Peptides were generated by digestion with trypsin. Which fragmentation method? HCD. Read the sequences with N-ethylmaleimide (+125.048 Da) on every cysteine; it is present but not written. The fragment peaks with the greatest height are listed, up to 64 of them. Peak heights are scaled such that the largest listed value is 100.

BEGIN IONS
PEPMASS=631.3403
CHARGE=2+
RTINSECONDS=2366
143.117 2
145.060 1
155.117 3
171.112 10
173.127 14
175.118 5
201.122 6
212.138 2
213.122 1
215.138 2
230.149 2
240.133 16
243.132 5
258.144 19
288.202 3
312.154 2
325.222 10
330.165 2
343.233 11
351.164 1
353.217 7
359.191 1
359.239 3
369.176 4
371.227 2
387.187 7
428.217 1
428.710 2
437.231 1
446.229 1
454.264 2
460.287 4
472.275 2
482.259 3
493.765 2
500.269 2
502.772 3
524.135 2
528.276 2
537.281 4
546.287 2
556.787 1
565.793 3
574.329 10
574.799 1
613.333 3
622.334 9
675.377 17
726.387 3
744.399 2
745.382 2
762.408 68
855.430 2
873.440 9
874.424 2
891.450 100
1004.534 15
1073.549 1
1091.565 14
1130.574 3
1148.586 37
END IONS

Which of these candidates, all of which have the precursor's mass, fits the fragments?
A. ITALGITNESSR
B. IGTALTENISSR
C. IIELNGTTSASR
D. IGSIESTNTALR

Candidate D: IGSIESTNTALR. How many b and y ions match? 4 for A, 6 for B, 3 for C and 19 for D.

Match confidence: 0.99
Ions assigned: 175.118 y1; 288.202 y2; 359.239 y3; 460.287 y4; 574.329 y5; 675.377 y6; 762.408 y7; 891.450 y8; 446.229 y8(2+); 1004.534 y9; 502.772 y9(2+); 1091.565 y10; 546.287 y10(2+); 1148.586 y11; 574.799 y11(2+); 171.112 b2; 258.144 b3; 371.227 b4; 500.269 b5; 744.399 y7-H2O; 745.382 y7-NH3; 873.440 y8-H2O; 874.424 y8-NH3; 493.765 y9-H2O(2+); 1073.549 y10-H2O; 537.281 y10-H2O(2+); 1130.574 y11-H2O; 565.793 y11-H2O(2+); 240.133 b3-H2O; 353.217 b4-H2O; 482.259 b5-H2O; 143.117 a2; 230.149 a3; 343.233 a4; 472.275 a5; 622.334 precursor-H2O(2+); 145.060 GS internal; 173.127 SI-CO internal; 201.122 SI internal; 215.138 IE-CO internal; 243.132 IE internal; 312.154 SIE-H2O internal; 330.165 SIE internal; 387.187 GSIE internal